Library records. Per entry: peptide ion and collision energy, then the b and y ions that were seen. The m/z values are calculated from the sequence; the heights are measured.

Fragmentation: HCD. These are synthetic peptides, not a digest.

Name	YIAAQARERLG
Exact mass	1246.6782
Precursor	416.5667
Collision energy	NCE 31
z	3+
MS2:
mz=277.155; intensity=2; ann=b2
mz=345.224; intensity=2; ann=y3
mz=415.236; intensity=1; ann=y7^2
mz=450.754; intensity=8; ann=y8^2
mz=474.267; intensity=1; ann=y4
mz=486.273; intensity=100; ann=y9^2
mz=542.815; intensity=29; ann=y10^2

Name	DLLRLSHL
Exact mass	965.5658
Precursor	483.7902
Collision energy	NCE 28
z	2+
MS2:
mz=132.102; intensity=28; ann=y1
mz=229.118; intensity=15; ann=b2
mz=269.161; intensity=34; ann=y2
mz=356.193; intensity=5; ann=y3
mz=369.735; intensity=7; ann=y6^2
mz=418.243; intensity=77; ann=b7^2
mz=426.277; intensity=39; ann=y7^2
mz=469.277; intensity=8; ann=y4
mz=498.303; intensity=9; ann=b4
mz=611.388; intensity=13; ann=b5
mz=625.378; intensity=14; ann=y5
mz=698.420; intensity=100; ann=b6
mz=738.462; intensity=31; ann=y6
mz=835.478; intensity=39; ann=b7

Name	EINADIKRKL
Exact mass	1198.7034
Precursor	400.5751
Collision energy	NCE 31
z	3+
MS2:
mz=132.102; intensity=11; ann=y1
mz=260.197; intensity=7; ann=y2
mz=272.700; intensity=20; ann=y4^2
mz=329.242; intensity=97; ann=y5^2
mz=386.756; intensity=38; ann=y6^2
mz=416.298; intensity=36; ann=y3
mz=422.274; intensity=76; ann=y7^2
mz=479.296; intensity=100; ann=y8^2
mz=535.838; intensity=6; ann=y9^2
mz=544.393; intensity=96; ann=y4
mz=657.477; intensity=52; ann=y5
mz=772.504; intensity=68; ann=y6
mz=843.541; intensity=18; ann=y7

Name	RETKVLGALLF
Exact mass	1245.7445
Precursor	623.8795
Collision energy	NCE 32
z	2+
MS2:
mz=166.086; intensity=17; ann=y1
mz=279.170; intensity=36; ann=y2
mz=286.151; intensity=4; ann=b2
mz=364.227; intensity=13; ann=b6^2
mz=387.199; intensity=6; ann=b3
mz=392.254; intensity=2; ann=y3
mz=392.737; intensity=4; ann=b7^2
mz=428.256; intensity=59; ann=b8^2
mz=484.798; intensity=100; ann=b9^2
mz=515.294; intensity=18; ann=b4
mz=541.340; intensity=21; ann=b10^2
mz=614.362; intensity=28; ann=b5
mz=727.446; intensity=26; ann=b6
mz=784.468; intensity=7; ann=b7
mz=855.505; intensity=29; ann=b8
mz=968.589; intensity=39; ann=b9
mz=1081.673; intensity=4; ann=b10

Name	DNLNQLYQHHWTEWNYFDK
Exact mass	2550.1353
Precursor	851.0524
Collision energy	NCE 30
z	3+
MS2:
mz=147.113; intensity=12; ann=y1
mz=230.077; intensity=100; ann=b2
mz=262.140; intensity=19; ann=y2
mz=343.161; intensity=17; ann=b3
mz=409.208; intensity=20; ann=y3
mz=457.204; intensity=9; ann=b4
mz=572.271; intensity=14; ann=y4
mz=585.263; intensity=7; ann=b5
mz=686.314; intensity=11; ann=y5
mz=698.347; intensity=5; ann=b6
mz=713.315; intensity=9; ann=y10^2
mz=725.337; intensity=3; ann=b11^2
mz=781.844; intensity=11; ann=y11^2
mz=840.382; intensity=3; ann=b13^2
mz=845.873; intensity=3; ann=y12^2
mz=872.394; intensity=13; ann=y6
mz=927.405; intensity=26; ann=y13^2
mz=933.421; intensity=4; ann=b14^2
mz=983.947; intensity=22; ann=y14^2
mz=990.443; intensity=5; ann=b15^2
mz=1001.436; intensity=11; ann=y7
mz=1047.976; intensity=10; ann=y15^2
mz=1071.974; intensity=2; ann=b16^2
mz=1102.484; intensity=21; ann=y8
mz=1104.998; intensity=22; ann=y16^2
mz=1161.540; intensity=6; ann=y17^2
mz=1263.587; intensity=1; ann=b10
mz=1288.563; intensity=16; ann=y9
mz=1425.622; intensity=12; ann=y10
mz=1562.681; intensity=3; ann=y11

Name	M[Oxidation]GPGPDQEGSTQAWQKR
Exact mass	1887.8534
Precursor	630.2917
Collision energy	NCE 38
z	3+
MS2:
mz=175.119; intensity=64; ann=y1
mz=205.064; intensity=29; ann=b2
mz=302.117; intensity=8; ann=b3
mz=303.214; intensity=26; ann=y2
mz=309.180; intensity=8; ann=y4^2
mz=344.698; intensity=4; ann=y5^2
mz=359.138; intensity=16; ann=b4
mz=408.727; intensity=4; ann=y6^2
mz=431.272; intensity=49; ann=y3
mz=459.251; intensity=7; ann=y7^2
mz=531.278; intensity=13; ann=y9^2
mz=571.218; intensity=11; ann=b6
mz=595.799; intensity=3; ann=y10^2
mz=617.352; intensity=76; ann=y4
mz=659.829; intensity=9; ann=y11^2
mz=688.389; intensity=100; ann=y5
mz=699.277; intensity=4; ann=b7
mz=717.342; intensity=11; ann=y12^2
mz=765.868; intensity=21; ann=y13^2
mz=794.379; intensity=19; ann=y14^2
mz=816.448; intensity=46; ann=y6
mz=842.906; intensity=14; ann=y15^2
mz=917.495; intensity=29; ann=y7
mz=1004.527; intensity=24; ann=y8
mz=1061.549; intensity=71; ann=y9
mz=1190.591; intensity=26; ann=y10
mz=1318.650; intensity=11; ann=y11
mz=1433.677; intensity=7; ann=y12

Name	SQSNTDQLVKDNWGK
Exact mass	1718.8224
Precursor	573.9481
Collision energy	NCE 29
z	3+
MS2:
mz=147.113; intensity=4; ann=y1
mz=204.134; intensity=10; ann=y2
mz=216.098; intensity=35; ann=b2
mz=303.130; intensity=5; ann=b3
mz=374.193; intensity=2; ann=y6^2
mz=390.214; intensity=5; ann=y3
mz=480.269; intensity=2; ann=y8^2
mz=504.257; intensity=7; ann=y4
mz=544.298; intensity=9; ann=y9^2
mz=601.812; intensity=9; ann=y10^2
mz=619.283; intensity=10; ann=y5
mz=652.336; intensity=17; ann=y11^2
mz=709.357; intensity=19; ann=y12^2
mz=747.378; intensity=20; ann=y6
mz=752.873; intensity=100; ann=y13^2
mz=846.447; intensity=17; ann=y7
mz=959.531; intensity=8; ann=y8
mz=1087.589; intensity=3; ann=y9
mz=1202.616; intensity=3; ann=y10

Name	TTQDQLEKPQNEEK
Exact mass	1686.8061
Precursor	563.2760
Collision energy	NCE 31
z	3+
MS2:
mz=147.113; intensity=18; ann=y1
mz=203.103; intensity=30; ann=b2
mz=276.155; intensity=20; ann=y2
mz=372.680; intensity=13; ann=y6^2
mz=436.727; intensity=14; ann=y7^2
mz=501.249; intensity=10; ann=y8^2
mz=519.241; intensity=8; ann=y4
mz=557.791; intensity=24; ann=y9^2
mz=621.820; intensity=20; ann=y10^2
mz=647.299; intensity=5; ann=y5
mz=679.333; intensity=78; ann=y11^2
mz=743.363; intensity=78; ann=y12^2
mz=744.352; intensity=100; ann=y6
mz=793.886; intensity=30; ann=y13^2
mz=872.447; intensity=23; ann=y7
mz=1001.490; intensity=20; ann=y8
mz=1114.574; intensity=14; ann=y9
mz=1242.632; intensity=3; ann=y10
mz=1357.659; intensity=3; ann=y11

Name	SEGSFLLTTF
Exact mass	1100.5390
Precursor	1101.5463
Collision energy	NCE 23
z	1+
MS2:
mz=267.134; intensity=4; ann=y2
mz=274.103; intensity=2; ann=b3
mz=361.135; intensity=2; ann=b4
mz=368.182; intensity=4; ann=y3
mz=481.266; intensity=11; ann=y4
mz=508.204; intensity=9; ann=b5
mz=594.350; intensity=21; ann=y5
mz=621.288; intensity=61; ann=b6
mz=734.372; intensity=100; ann=b7
mz=741.418; intensity=7; ann=y6
mz=828.450; intensity=2; ann=y7
mz=835.420; intensity=73; ann=b8
mz=885.472; intensity=7; ann=y8
mz=936.467; intensity=44; ann=b9

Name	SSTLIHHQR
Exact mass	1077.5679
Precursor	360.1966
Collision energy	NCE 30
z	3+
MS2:
mz=175.071; intensity=16; ann=b2
mz=175.119; intensity=36; ann=y1
mz=220.622; intensity=19; ann=y3^2
mz=289.151; intensity=90; ann=y4^2
mz=303.178; intensity=27; ann=y2
mz=345.693; intensity=35; ann=y5^2
mz=402.235; intensity=21; ann=y6^2
mz=440.236; intensity=95; ann=y3
mz=452.759; intensity=20; ann=y7^2
mz=496.275; intensity=10; ann=y8^2
mz=577.295; intensity=100; ann=y4
mz=690.379; intensity=48; ann=y5
mz=803.464; intensity=9; ann=y6

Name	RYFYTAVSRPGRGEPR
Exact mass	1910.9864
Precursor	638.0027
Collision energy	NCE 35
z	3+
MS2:
mz=175.119; intensity=17; ann=y1
mz=272.172; intensity=100; ann=y2
mz=320.172; intensity=2; ann=b2
mz=384.709; intensity=4; ann=y7^2
mz=458.236; intensity=4; ann=y4
mz=467.240; intensity=2; ann=b3
mz=572.799; intensity=9; ann=b9^2
mz=591.329; intensity=1; ann=y11^2
mz=621.325; intensity=2; ann=b10^2
mz=630.303; intensity=3; ann=b4
mz=641.852; intensity=2; ann=y12^2
mz=649.836; intensity=2; ann=b11^2
mz=723.384; intensity=3; ann=y13^2
mz=727.886; intensity=3; ann=b12^2
mz=731.351; intensity=3; ann=b5
mz=756.397; intensity=10; ann=b13^2
mz=768.411; intensity=7; ann=y7
mz=796.918; intensity=3; ann=y14^2
mz=802.388; intensity=8; ann=b6
mz=820.918; intensity=16; ann=b14^2
mz=869.445; intensity=3; ann=b15^2
mz=878.450; intensity=12; ann=y15^2
mz=901.457; intensity=3; ann=b7
mz=988.489; intensity=3; ann=b8

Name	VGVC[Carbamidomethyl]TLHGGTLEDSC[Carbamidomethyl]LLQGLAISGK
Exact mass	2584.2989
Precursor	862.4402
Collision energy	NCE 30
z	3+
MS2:
mz=147.113; intensity=16; ann=y1
mz=157.097; intensity=7; ann=b2
mz=204.134; intensity=22; ann=y2
mz=256.166; intensity=6; ann=b3
mz=291.166; intensity=100; ann=y3
mz=404.250; intensity=30; ann=y4
mz=416.196; intensity=2; ann=b4
mz=475.287; intensity=36; ann=y5
mz=491.742; intensity=2; ann=b10^2
mz=548.284; intensity=2; ann=b11^2
mz=588.372; intensity=13; ann=y6
mz=612.806; intensity=10; ann=b12^2
mz=645.393; intensity=82; ann=y7
mz=670.319; intensity=25; ann=b13^2
mz=713.835; intensity=17; ann=b14^2
mz=767.387; intensity=15; ann=b7
mz=773.452; intensity=50; ann=y8
mz=793.851; intensity=3; ann=b15^2
mz=824.408; intensity=12; ann=b8
mz=881.430; intensity=3; ann=b9
mz=886.536; intensity=58; ann=y9
mz=999.620; intensity=20; ann=y10
mz=1095.562; intensity=14; ann=b11
mz=1159.650; intensity=9; ann=y11
mz=1224.604; intensity=11; ann=b12
mz=1246.682; intensity=6; ann=y12
mz=1339.631; intensity=10; ann=b13
mz=1361.709; intensity=5; ann=y13
mz=1426.663; intensity=6; ann=b14
mz=1490.752; intensity=2; ann=y14
mz=1586.694; intensity=2; ann=b15

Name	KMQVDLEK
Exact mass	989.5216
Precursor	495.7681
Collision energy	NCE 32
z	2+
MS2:
mz=147.113; intensity=72; ann=y1
mz=260.143; intensity=12; ann=b2
mz=276.155; intensity=22; ann=y2
mz=388.201; intensity=9; ann=b3
mz=389.239; intensity=41; ann=y3
mz=431.721; intensity=3; ann=y7^2
mz=504.266; intensity=28; ann=y4
mz=602.297; intensity=36; ann=b5
mz=603.335; intensity=29; ann=y5
mz=715.381; intensity=26; ann=b6
mz=731.393; intensity=57; ann=y6
mz=844.423; intensity=19; ann=b7
mz=862.434; intensity=100; ann=y7

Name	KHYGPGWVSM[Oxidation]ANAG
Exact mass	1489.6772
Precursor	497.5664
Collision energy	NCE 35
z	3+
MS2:
mz=147.076; intensity=100; ann=y2
mz=243.627; intensity=5; ann=b4^2
mz=261.119; intensity=11; ann=y3
mz=266.161; intensity=40; ann=b2
mz=292.153; intensity=8; ann=b5^2
mz=320.664; intensity=12; ann=b6^2
mz=413.703; intensity=85; ann=b7^2
mz=429.224; intensity=43; ann=b3
mz=463.238; intensity=66; ann=b8^2
mz=486.246; intensity=31; ann=b4
mz=506.754; intensity=85; ann=b9^2
mz=580.271; intensity=91; ann=b10^2
mz=583.299; intensity=14; ann=b5
mz=615.790; intensity=63; ann=b11^2
mz=640.320; intensity=31; ann=b6
mz=672.811; intensity=22; ann=b12^2
mz=826.399; intensity=55; ann=b7
mz=925.468; intensity=31; ann=b8
mz=1012.500; intensity=11; ann=b9